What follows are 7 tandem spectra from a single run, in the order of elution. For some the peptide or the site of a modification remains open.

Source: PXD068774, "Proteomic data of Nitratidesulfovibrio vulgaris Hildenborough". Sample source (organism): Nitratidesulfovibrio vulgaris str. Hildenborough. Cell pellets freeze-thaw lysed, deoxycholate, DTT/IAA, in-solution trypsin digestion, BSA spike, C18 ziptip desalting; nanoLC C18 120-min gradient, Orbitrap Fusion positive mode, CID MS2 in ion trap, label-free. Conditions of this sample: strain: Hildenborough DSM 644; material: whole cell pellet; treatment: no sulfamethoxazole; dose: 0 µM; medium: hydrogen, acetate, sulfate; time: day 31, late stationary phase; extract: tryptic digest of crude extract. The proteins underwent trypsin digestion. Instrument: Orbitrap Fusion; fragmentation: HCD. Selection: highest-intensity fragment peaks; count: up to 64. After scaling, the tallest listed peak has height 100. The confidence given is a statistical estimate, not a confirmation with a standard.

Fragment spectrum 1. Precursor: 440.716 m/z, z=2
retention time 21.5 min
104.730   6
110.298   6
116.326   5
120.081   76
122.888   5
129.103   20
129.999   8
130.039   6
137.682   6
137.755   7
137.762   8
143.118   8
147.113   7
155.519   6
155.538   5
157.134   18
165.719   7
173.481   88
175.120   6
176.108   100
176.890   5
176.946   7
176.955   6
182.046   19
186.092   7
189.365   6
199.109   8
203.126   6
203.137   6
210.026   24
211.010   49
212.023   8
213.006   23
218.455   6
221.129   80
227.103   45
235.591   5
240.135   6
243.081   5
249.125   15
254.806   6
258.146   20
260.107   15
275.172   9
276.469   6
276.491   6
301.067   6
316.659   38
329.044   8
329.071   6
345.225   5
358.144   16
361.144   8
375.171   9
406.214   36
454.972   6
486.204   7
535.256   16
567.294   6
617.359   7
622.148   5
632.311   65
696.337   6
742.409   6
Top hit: FTPEMQK, probability 98%
Molecular formula: C39H61N9O12S | From protein: Phosphonate ABC transporter, periplasmic phosphonate-binding protein, putative (DVU_1937, Q72AQ5) | Residues: 279-285
Interpreted peaks:
ion	m/z
y(1)	147.113
y(2)	275.172
y(3)	406.214
y(4)	535.256
y(5)	632.311
y(5) 2+	316.659
b(2)	249.125
y(1)-H2O	129.103
y(2)-NH3	258.146
a(2)	221.129
internal PEM	358.144
internal PEMQ	486.204
immonium F	120.081

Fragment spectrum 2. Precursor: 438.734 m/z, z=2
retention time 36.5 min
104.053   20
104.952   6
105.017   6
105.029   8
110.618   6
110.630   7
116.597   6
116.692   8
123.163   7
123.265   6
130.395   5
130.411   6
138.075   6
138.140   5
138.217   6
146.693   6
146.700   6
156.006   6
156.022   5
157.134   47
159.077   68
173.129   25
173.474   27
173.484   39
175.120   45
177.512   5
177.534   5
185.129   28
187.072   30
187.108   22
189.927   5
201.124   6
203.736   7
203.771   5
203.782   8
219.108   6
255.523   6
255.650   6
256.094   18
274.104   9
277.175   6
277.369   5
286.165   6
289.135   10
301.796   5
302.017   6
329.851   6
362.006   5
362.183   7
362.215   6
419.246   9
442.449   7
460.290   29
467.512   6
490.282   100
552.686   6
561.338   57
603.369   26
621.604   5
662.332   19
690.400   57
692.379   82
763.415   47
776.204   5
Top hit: DASIAIMR, probability 99%
Molecular formula: C36H65N11O12S | From protein: Carbamoyl phosphate synthase large chain (carB, Q72FQ1) | Residues: 266-273
Interpreted peaks:
ion	m/z
y(1)	175.120
y(3)	419.246
y(4)	490.282
y(5)	603.369
y(6)	690.400
b(2)	187.072
b(3)	274.104
y(2)-NH3	289.135
b(3)-H2O	256.094
a(2)	159.077
immonium M	104.053

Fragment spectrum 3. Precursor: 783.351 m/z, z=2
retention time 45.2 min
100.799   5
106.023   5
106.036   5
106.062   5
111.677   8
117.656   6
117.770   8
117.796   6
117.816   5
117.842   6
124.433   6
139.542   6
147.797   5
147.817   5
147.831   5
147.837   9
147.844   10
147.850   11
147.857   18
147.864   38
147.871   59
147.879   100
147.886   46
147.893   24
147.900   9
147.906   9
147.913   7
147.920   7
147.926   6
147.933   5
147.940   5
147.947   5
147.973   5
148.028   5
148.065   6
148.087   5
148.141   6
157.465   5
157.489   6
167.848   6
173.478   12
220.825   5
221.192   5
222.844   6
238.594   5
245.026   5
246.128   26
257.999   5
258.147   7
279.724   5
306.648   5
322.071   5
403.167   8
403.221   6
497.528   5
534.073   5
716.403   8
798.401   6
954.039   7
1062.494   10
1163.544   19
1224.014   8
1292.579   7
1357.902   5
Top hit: C(cam)LETGEC(cam)VEAIER, probability 90%
Molecular formula: C62H104N18O25S2 | From protein: Methyl-accepting chemotaxis protein (DVU_1884, Q72AV6) | Residues: 453-465
Interpreted peaks:
ion	m/z
y(6)	716.403
y(9)	1062.494
y(10)	1163.544
y(11)	1292.579
b(3)	403.167
a(2)	246.128

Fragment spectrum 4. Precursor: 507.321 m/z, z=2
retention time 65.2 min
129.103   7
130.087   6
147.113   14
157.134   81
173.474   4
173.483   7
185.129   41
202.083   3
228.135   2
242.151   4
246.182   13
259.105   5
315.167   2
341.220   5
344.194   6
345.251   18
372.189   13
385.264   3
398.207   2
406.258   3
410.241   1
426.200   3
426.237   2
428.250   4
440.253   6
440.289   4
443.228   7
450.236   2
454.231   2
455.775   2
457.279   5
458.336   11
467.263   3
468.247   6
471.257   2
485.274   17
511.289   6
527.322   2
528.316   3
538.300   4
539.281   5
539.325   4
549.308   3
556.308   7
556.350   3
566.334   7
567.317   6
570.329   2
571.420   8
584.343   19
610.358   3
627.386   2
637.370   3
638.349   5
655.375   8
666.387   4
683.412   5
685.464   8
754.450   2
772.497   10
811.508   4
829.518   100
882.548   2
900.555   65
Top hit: LAGSNLLVVK, probability 99%
Molecular formula: C46H84N12O13 | From protein: Large ribosomal subunit protein uL4 (rplD, Q72CH9) | Residues: 118-127
Interpreted peaks:
ion	m/z
y(1)	147.113
y(2)	246.182
y(3)	345.251
y(4)	458.336
y(5)	571.420
y(6)	685.464
y(7)	772.497
y(8)	829.518
y(9)	900.555
b(2)	185.129
b(3)	242.151
b(5)	443.228
b(6)	556.308
y(1)-H2O	129.103
y(1)-NH3	130.087
y(8)-H2O	811.508
y(8)-H2O 2+	406.258
y(9)-H2O	882.548
b(5)-NH3	426.200
b(6)-H2O	538.300
b(6)-NH3	539.281
a(2)	157.134
a(6)	528.316
internal SN	202.083
internal NL	228.135
internal GSN	259.105
internal SNL	315.167
internal NLL	341.220
internal GSNL	372.189
internal SNLL	428.250
internal NLLV	440.289

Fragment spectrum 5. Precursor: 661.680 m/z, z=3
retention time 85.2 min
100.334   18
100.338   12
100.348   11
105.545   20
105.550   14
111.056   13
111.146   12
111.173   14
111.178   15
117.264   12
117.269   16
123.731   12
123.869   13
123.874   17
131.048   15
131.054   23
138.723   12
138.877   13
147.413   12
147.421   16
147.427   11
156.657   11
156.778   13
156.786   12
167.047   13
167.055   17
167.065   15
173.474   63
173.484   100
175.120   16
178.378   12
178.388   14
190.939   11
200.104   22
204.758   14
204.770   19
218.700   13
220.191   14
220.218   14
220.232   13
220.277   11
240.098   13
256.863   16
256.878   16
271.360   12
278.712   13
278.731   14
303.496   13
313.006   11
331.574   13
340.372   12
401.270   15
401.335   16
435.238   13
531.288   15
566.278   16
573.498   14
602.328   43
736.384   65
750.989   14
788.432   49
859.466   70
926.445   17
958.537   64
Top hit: AQQGAGGVEQVVASVAQVER, probability 90%
Molecular formula: C82H139N27O30 | From protein: Methyl-accepting chemotaxis protein (DVU_2585, Q728L8) | Residues: 417-436
Interpreted peaks:
ion	m/z
y(1)	175.120
y(4)	531.288
y(5)	602.328
y(7)	788.432
y(8)	859.466
y(9)	958.537
b(2)	200.104
b(10)	926.445

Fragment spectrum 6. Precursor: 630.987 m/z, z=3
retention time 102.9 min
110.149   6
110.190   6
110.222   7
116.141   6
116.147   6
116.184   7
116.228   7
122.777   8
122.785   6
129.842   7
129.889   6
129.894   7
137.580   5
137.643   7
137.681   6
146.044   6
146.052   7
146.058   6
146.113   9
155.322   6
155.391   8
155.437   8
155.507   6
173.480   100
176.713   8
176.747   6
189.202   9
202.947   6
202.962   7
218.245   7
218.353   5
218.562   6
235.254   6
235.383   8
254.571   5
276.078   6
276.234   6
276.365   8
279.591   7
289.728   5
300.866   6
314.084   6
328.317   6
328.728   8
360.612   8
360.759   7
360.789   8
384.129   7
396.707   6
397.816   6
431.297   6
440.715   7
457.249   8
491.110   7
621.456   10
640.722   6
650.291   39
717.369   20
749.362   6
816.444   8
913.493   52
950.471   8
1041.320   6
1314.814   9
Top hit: RDGSSFVASAPVADWVAR, probability 90%
Molecular formula: C83H127N25O26 | From protein: Lipoprotein, putative (DVU_0761, Q72E18) | Residues: 70-87
Interpreted peaks:
ion	m/z
y(6)	717.369
y(7)	816.444
y(8)	913.493
y(8) 2+	457.249
b(6)	650.291
b(7)	749.362

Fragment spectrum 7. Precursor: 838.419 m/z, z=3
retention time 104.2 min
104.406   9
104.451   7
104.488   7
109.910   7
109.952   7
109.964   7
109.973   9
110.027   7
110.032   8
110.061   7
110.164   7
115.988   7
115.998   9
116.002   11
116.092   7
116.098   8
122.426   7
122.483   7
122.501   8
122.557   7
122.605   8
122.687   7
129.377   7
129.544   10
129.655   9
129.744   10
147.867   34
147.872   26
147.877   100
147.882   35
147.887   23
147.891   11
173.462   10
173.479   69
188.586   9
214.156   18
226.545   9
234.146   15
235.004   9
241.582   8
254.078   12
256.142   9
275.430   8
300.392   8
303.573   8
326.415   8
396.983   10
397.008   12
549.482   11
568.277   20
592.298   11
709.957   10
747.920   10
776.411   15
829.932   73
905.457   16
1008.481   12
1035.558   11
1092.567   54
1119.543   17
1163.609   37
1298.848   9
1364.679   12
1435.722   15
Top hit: IGVYFDQSSIGGGLDVEALSDGVSK, probability 60%; or other, probability 40%
Interpreted peaks:
ion	m/z
y(2)	234.146
y(6)	592.298
y(8)	776.411
y(9)	905.457
y(11)	1119.543